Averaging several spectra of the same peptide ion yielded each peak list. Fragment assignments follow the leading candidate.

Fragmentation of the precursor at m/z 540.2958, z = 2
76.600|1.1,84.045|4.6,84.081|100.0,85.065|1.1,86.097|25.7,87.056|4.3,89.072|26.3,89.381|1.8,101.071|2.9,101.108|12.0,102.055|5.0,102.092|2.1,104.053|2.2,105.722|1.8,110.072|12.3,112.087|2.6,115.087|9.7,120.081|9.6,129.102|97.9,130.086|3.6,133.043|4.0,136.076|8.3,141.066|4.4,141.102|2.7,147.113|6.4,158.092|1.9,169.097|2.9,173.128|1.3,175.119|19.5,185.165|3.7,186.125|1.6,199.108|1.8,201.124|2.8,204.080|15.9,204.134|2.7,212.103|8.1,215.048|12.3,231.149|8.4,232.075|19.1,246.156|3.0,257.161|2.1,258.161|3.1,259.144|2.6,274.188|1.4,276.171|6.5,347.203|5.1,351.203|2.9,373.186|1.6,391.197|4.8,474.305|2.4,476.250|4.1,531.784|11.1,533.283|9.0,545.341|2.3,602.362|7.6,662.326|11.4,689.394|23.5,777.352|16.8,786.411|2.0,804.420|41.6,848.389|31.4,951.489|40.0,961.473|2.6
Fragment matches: K-NH3 immonium = 84.08 | L/I immonium = 86.10 | a1 = 101.11 | R-NH3 immonium = 112.09 | F immonium = 120.08 | y1-NH3 = 158.09 | y1 = 175.12 | y2-NH3 = 257.16 | b2-H2O = 258.16 | b2-NH3 = 259.14 | y2 = 274.19 | b2 = 276.17 | b3-H2O = 373.19 | b3 = 391.20 | y4 = 474.31 | y9^2 = 476.25 | p-NH3^2 = 531.78 | y5 = 545.34 | y6 = 602.36 | y7 = 689.39 | y8-H2O = 786.41 | y8 = 804.42 | y9 = 951.49
Leading candidate: KFDSGASIVR [confident]
Protein match: Taurine-binding periplasmic protein (tauA, Q47537)
Residues: 57-66
Organism: Escherichia coli
Stretches of unproven order: S7-I8

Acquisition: Biological source: Escherichia coli. Frag. method: HCD.